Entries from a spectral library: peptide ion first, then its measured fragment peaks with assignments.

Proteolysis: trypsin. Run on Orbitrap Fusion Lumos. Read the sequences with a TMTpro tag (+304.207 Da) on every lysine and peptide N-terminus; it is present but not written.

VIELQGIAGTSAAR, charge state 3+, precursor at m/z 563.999
197.128[11]
221.748[4]
226.813[29]
226.829[32]
228.130[3]
230.170[12]
242.149[9] "int. GIA"
295.185[5]
295.677[4]
296.196[7]
299.136[4]
305.213[16] "tag ion"
307.202[9]
376.288[4] "a1"
380.249[6]
388.286[9]
390.303[4]
404.224[8] "y4"
404.281[23] "b1"
418.298[15]
419.199[4]
451.319[29]
461.306[4]
472.789[7]
477.073[4]
493.274[4]
505.271[6] "y5"
517.367[25] "b2"
519.310[13]
522.356[18]
533.325[20]
540.315[5]
560.788[5]
562.293[36] "y6"
590.348[11]
607.371[13]
615.321[9] "y7-H2O"
618.372[23]
633.329[62] "y7"
645.411[4]
646.409[87] "b3"
678.442[4]
690.412[15]
717.448[29]
718.403[100]
732.422[6]
745.398[4]
746.412[7] "y8"
759.492[23] "b4"
762.457[4]
765.476[6]
789.479[7]
800.445[4]
803.435[34] "y9"
817.474[36]
887.555[7] "b5"
930.553[6]
944.571[15] "b6"
998.711[4]
1013.595[16]
1347.434[4]
Reliability: secure, 99%

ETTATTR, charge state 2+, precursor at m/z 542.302
158.092[6] "y1-NH3"
175.119[14] "y1"
206.096[3]
206.153[3]
226.825[46]
230.170[5]
258.766[3]
259.140[6] "y2-NH3"
268.110[3]
296.204[3]
434.257[9] "b1"
477.014[5]
520.289[24]
533.297[11] "parent-H2O 2+"
535.305[6] "b2"
606.320[5]
621.772[3]
636.353[11] "b3"
650.345[20] "y6"
689.379[5] "b4-H2O"
707.390[17] "b4"
745.322[7]
790.428[6] "b5-H2O"
808.439[14] "b5"
854.436[9]
866.435[4]
882.447[7]
884.451[11]
891.470[5] "b6-H2O"
909.453[12]
911.453[10]
922.461[20]
924.462[9]
926.470[81]
928.477[100]
956.467[8]
1112.173[3]
1116.085[3]
Reliability: secure, 99%

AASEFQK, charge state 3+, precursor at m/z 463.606
120.081[53] "F immonium"
136.075[21]
207.113[2]
226.164[2] "y1 2+"
226.816[10]
226.831[5]
230.170[9]
231.112[4]
276.134[1] "int. FQ"
281.187[8]
281.679[10] "y2-NH3 2+"
296.157[2]
300.135[2]
305.214[13] "tag ion"
307.696[2]
321.181[1]
323.180[2]
348.257[3] "a1"
365.707[2]
373.711[2]
376.251[15] "b1"
388.287[5]
419.295[3] "a2"
420.241[13]
434.257[3]
447.289[22] "b2"
450.318[4]
451.320[100] "y1"
477.262[12]
506.325[3] "a3"
516.309[17] "b3-H2O"
534.320[25] "b3"
561.364[3] "y2-H2O"
562.352[21] "y2-NH3"
563.309[9]
579.379[17] "y2"
590.303[5]
591.305[98]
614.383[44]
620.338[2]
635.369[13] "a4"
645.353[7] "b4-H2O"
663.363[55] "b4"
676.396[12]
685.419[8]
691.407[2]
704.389[22]
726.447[4] "y3"
764.353[4]
768.360[5]
769.368[7]
770.368[8]
775.427[10]
810.433[4] "b5"
955.231[1]
1017.070[1]
1143.035[1]
1320.698[1]
Reliability: secure, 98%

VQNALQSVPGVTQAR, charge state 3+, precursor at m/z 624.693
155.081[2] "int. PG"
175.119[3] "y1"
181.060[1]
198.087[6] "int. QS-H2O"
216.098[1] "int. QS"
226.082[2]
226.826[3]
239.095[1]
242.150[2] "int. LQ"
254.150[2] "int. VPG"
266.674[5]
297.156[3]
311.171[5]
323.696[22]
337.185[2]
359.214[23]
364.706[10] "y7 2+"
374.214[1] "y3"
376.288[2] "a1"
404.283[11] "b1"
415.756[3]
458.235[1] "y4-NH3"
475.262[4] "y4"
483.254[2] "int. PGVTQ"
505.783[1]
514.295[4]
523.301[2]
531.339[1]
532.341[17] "b2"
554.294[2] "int. PGVTQA"
574.331[3] "y5"
631.351[9] "y6"
645.386[1]
646.384[26] "b3"
668.372[2]
684.374[1]
689.427[5] "a4"
700.395[1] "b4-NH3"
710.392[2] "y7-H2O"
711.378[7] "y7-NH3"
716.419[3]
717.421[51] "b4"
728.404[100] "y7"
802.510[2] "a5"
813.475[1] "b5-NH3"
827.472[4] "y8"
830.505[22] "b5"
914.504[13] "y9"
958.564[2] "b6"
1024.555[1] "y10-H2O"
1025.539[1] "y10-NH3"
1027.584[8] "b7-H2O"
1042.563[9] "y10"
1045.593[2] "b7"
1155.648[1] "y11"
Reliability: secure, 99%

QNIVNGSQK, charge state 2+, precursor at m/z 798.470
206.307[7]
221.524[6]
226.810[12]
226.825[90]
230.169[35]
240.645[7]
243.350[6]
305.215[22] "tag ion"
323.378[6]
388.288[9]
405.278[11] "a1"
433.273[37] "b1"
437.352[6]
451.319[36] "y1"
476.971[7]
531.473[6]
540.556[7]
547.316[33] "b2"
579.377[8] "y2"
632.405[31] "a3"
660.401[68] "b3"
662.483[6]
666.409[9] "y3"
674.360[6]
723.431[32] "y4"
731.461[7]
743.570[7]
759.467[52] "b4"
781.415[9]
789.466[8] "parent-H2O 2+"
789.956[36] "parent-NH3 2+"
820.452[6] "y5-NH3"
837.472[54] "y5"
873.513[27] "b5"
930.532[13] "b6"
936.543[40] "y6"
1017.563[21] "b7"
1048.949[7]
1049.629[14] "y7"
1145.626[10] "b8"
1163.667[22] "y8"
1165.088[6]
1211.654[6]
1291.736[7]
1366.776[15]
1404.766[11]
1421.790[11]
1422.795[19]
1423.800[23]
1434.802[12]
1438.811[43]
1439.818[60]
1440.816[69]
1441.814[100]
1642.407[7]
Reliability: secure, 99%

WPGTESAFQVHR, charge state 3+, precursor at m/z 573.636
110.071[7] "H immonium"
120.080[11] "F immonium"
175.118[15] "y1"
226.825[13]
230.169[3]
232.153[3]
238.118[9] "int. PGT-H2O"
252.146[3]
256.128[3] "int. PGT"
261.643[3] "y4-NH3 2+"
276.134[5] "int. FQ"
280.679[8]
295.151[6] "y2-NH3"
305.214[9] "tag ion"
312.177[12] "y2"
329.695[6]
330.197[9]
338.701[5]
339.201[7]
343.690[5] "y5 2+"
364.705[6]
386.738[7]
395.744[7]
411.245[16] "y3"
415.230[4]
429.227[8]
431.263[4]
463.299[22] "a1"
463.738[9]
472.742[6]
490.291[5]
491.294[100] "b1"
522.276[6] "y4-NH3"
523.801[16]
539.304[23] "y4"
575.349[7]
645.367[27] "b3"
658.384[4]
659.385[6]
669.346[3] "y5-NH3"
676.394[21]
677.396[24]
686.371[38] "y5"
713.400[4]
728.405[10] "b4-H2O"
740.383[2] "y6-NH3"
746.415[11] "b4"
757.409[25] "y6"
789.478[3]
790.481[5]
826.433[2] "y7-H2O"
827.416[4] "y7-NH3"
844.440[39] "y7"
860.515[2]
861.516[4]
875.459[3] "b5"
944.483[3] "b6-H2O"
955.469[3] "y8-H2O"
962.491[3] "b6"
973.483[15] "y8"
1033.530[3] "b7"
1074.528[5] "y9"
1131.546[6] "y10"
1228.610[4] "y11"
Reliability: secure, 99%